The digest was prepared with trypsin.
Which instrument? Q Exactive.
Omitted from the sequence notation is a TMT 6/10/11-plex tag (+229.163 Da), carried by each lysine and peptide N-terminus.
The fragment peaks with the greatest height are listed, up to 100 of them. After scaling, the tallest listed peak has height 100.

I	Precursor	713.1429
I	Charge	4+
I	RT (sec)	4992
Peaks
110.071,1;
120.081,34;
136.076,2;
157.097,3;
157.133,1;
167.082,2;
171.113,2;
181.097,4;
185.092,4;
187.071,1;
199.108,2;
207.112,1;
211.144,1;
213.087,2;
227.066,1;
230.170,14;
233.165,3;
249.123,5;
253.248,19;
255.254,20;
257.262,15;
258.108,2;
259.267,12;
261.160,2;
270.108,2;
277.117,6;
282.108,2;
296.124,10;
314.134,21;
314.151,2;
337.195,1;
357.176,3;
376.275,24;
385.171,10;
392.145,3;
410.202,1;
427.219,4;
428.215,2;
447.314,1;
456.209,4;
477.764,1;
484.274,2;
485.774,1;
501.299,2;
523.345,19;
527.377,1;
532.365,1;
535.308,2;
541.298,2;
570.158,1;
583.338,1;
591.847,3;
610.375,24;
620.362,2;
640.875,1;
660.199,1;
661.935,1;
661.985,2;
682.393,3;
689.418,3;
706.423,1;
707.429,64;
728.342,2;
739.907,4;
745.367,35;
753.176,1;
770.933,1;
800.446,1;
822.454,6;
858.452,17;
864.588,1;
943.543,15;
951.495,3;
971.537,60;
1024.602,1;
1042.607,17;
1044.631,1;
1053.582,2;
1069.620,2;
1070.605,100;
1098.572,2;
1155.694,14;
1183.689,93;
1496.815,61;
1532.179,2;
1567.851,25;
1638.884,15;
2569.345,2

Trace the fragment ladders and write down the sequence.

A neutral mass of 2848.542 Da follows from the precursor at m/z 713.1429 with charge 4+.

Here is the y series, read from the C-terminus and starting from water plus a proton (19.018):
y1 376.275: +357.257 = K(+229.16)
y2 523.345: +147.070 = F
y3 610.375: +87.030 = S
y4 707.429: +97.054 = P
y5 822.454: +115.025 = D
y6 951.495: +129.041 = E
y7 1098.572: +147.077 = F
Beyond the last y ion, up to the whole peptide (MH+): 1750.98 = a gap (residues unknown)

b ladder as read from the N-terminus, with a proton (1.007) as the base:
b2 501.299: +500.292 = perhaps D + R, after taking off the terminal +229.16 (order unknown)
b4 745.367: +244.068 = perhaps D + E (order unknown)
b5 858.452: +113.085 = L/I
b6 971.537: +113.085 = L/I
b7 1070.605: +99.068 = V
b8 1183.689: +113.084 = L/I
b 1496.815: +313.126 = a gap (residues unknown)
b 1567.851: +71.036 = A
b 1638.884: +71.033 = A

From b 1638.884, y 1098.572 and the neutral mass: 113.10 = L/I

What the steps support is <gap 500.292><gap 244.068>LLVL<gap 313.126>AALFEDPSFK; they leave the rest open. Read L as L or I.

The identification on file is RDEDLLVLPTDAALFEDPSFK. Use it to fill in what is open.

500.292: [TMT6plex]-RD, 500.291 by calculation
244.068: ED, 244.070 by calculation
313.126: PTD, 313.127 by calculation
Calculated mass 2848.526 Da; observed 2848.542 Da.

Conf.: 0.99
Fragment matches:
- F immonium, 120.081
- internal PS-CO, 157.097
- internal PS-H2O, 167.082
- internal PT-CO, 171.113
- internal PT-H2O, 181.097
- internal PS, 185.092
- internal DA, 187.071
- internal PT, 199.108
- internal LP, 211.144
- internal DP, 213.087
- cleaved tag, 230.170
- internal LF-CO, 233.165
- internal FE-CO, 249.123
- internal DAA, 258.108
- internal LF, 261.160
- internal FE, 277.117
- internal PTD-H2O, 296.124
- internal PTD, 314.134
- y(1), 376.275
- internal PTDA, 385.171
- internal FED, 392.145
- internal LPTD, 427.219
- internal PTDAA, 456.209
- b(2)-NH3, 484.274
- b(2), 501.299
- y(2), 523.345
- b(8)-H2O++, 583.338
- y(3), 610.375
- b(9)++, 640.875
- b(10)-H2O++, 682.393
- y(4)-H2O, 689.418
- y(4), 707.429
- b(4)-NH3, 728.342
- b(11)-H2O++, 739.907
- b(4), 745.367
- y(5), 822.454
- b(5), 858.452
- a(6), 943.543
- y(6), 951.495
- b(6), 971.537
- a(7), 1042.607
- b(7)-NH3, 1053.582
- b(7), 1070.605
- y(7), 1098.572
- a(8), 1155.694
- b(8), 1183.689
- b(11), 1496.815
- b(12), 1567.851
- b(13), 1638.884